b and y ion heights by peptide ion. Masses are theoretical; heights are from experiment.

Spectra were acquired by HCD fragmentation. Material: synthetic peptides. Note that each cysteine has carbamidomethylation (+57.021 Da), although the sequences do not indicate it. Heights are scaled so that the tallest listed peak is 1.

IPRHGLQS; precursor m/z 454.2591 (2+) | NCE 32
794.43 <1.00> y7, 674.41 <0.77> b6, 561.33 <0.63> b5
397.72 <0.54> y7 2+, 281.17 <0.35> b5 2+, 234.11 <0.19> y2
337.71 <0.17> b6 2+, 401.74 <0.17> b7 2+, 697.37 <0.17> y6
504.30 <0.11> b4, 106.05 <0.09> y1, 367.25 <0.09> b3

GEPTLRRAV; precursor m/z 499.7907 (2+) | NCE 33
406.76 <1.00> y7 2+, 187.07 <0.12> b2, 405.73 <0.09> b7 2+
345.22 <0.05> y3, 441.25 <0.05> b8 2+, 812.51 <0.05> y7
471.28 <0.02> y8 2+

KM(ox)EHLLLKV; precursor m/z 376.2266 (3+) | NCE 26
542.24 <1.00> b4, 246.18 <0.81> y2, 472.35 <0.76> y4
118.09 <0.61> y1, 359.27 <0.59> y3, 384.71 <0.41> b6 2+
328.17 <0.37> b5 2+, 271.62 <0.34> b4 2+, 585.43 <0.24> y5
655.32 <0.24> b5, 768.41 <0.24> b6, 441.25 <0.22> b7 2+
499.79 <0.22> y8 2+, 881.49 <0.22> b7, 293.22 <0.15> y5 2+
361.75 <0.12> y6 2+, 426.27 <0.10> y7 2+, 505.30 <0.10> b8 2+
405.18 <0.05> b3, 236.68 <0.02> y4 2+, 276.14 <0.02> b2

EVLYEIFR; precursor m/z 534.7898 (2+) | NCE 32
727.38 <1.00> y5, 564.31 <0.85> y4, 840.46 <0.78> y6
435.27 <0.38> y3, 229.12 <0.34> b2, 322.19 <0.18> y2
175.12 <0.13> y1, 342.20 <0.05> b3, 364.19 <0.05> y5 2+
420.73 <0.02> y6 2+, 939.53 <0.02> y7